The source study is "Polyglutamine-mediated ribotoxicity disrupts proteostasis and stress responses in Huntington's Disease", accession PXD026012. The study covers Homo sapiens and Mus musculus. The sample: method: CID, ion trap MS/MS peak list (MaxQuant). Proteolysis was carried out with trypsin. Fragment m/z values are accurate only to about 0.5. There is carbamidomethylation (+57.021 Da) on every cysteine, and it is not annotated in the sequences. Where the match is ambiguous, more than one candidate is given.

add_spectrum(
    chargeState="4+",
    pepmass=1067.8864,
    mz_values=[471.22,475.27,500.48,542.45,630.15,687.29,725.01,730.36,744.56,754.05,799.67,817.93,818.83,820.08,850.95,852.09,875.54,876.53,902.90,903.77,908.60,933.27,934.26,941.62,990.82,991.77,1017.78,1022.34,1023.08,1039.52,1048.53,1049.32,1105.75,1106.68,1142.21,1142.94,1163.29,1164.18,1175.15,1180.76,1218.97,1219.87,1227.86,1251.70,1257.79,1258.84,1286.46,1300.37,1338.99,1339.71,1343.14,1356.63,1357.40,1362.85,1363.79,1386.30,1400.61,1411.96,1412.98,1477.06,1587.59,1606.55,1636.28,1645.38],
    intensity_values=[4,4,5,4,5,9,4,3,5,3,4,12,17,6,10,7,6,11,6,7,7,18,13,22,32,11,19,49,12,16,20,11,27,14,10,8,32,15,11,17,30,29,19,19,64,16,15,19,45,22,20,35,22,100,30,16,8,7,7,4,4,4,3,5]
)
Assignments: no assignments
Interpretation: unidentified
Measured neutral mass: 4267.516 Da